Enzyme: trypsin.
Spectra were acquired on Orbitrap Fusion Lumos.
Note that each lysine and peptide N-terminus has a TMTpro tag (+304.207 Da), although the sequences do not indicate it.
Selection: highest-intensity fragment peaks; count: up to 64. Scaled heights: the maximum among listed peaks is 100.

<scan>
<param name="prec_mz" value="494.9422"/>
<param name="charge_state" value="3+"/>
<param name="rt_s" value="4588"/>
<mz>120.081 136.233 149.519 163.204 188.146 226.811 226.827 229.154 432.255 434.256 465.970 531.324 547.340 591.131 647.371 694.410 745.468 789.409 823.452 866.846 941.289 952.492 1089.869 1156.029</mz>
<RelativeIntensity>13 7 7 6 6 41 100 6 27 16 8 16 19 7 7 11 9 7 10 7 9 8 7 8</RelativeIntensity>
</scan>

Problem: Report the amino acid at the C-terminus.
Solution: That is arginine (R).

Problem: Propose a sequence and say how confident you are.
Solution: ELFEEVGLSR, probability 99%

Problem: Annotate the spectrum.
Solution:
| m/z | ion |
|---|---|
| 432.26 | y_4 |
| 531.32 | y_5 |
| 789.41 | y_7 |
| 434.26 | b_1 |
| 547.34 | b_2 |
| 694.41 | b_3 |
| 823.45 | b_4 |
| 952.49 | b_5 |
| 120.08 | imm F |

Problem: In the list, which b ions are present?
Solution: b1, b2, b3, b4 and b5.